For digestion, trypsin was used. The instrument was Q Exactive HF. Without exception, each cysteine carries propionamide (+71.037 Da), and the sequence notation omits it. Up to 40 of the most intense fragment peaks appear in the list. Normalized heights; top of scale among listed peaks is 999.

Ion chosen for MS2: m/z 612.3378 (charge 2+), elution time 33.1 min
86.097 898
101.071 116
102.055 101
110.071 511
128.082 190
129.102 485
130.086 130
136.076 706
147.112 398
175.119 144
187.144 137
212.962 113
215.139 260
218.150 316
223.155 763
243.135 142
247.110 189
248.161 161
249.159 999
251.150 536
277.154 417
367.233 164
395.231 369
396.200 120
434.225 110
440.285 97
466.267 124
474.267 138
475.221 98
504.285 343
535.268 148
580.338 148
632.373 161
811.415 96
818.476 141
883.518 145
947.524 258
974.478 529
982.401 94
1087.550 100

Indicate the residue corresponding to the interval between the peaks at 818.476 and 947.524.
The two peaks differ by 129.048; this matches glutamate (E), residue mass 129.043.

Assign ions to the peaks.
147.11 -> y1+, 504.29 -> y4+, 632.37 -> y5+, 818.48 -> y7+, 947.52 -> y8+, 474.27 -> y8++, 277.15 -> b2+, 129.10 -> y1-H2O+, 130.09 -> y1-NH3+, 440.29 -> y4-CH4SO+, 883.52 -> y8-CH4SO+, 475.22 -> b4-H2O+, 249.16 -> a2+, 580.34 -> parent-CH4SO++, 215.14 -> internal LE-CO, 243.14 -> internal LE, 86.10 -> imm L/I, 102.06 -> imm E, 136.08 -> imm Y

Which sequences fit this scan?
1. YLESVKPLM(+15.99)K	very strong

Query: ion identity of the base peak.
It is a2+ at m/z 249.159: the first 2 residues (YL), charge 1+, minus CO.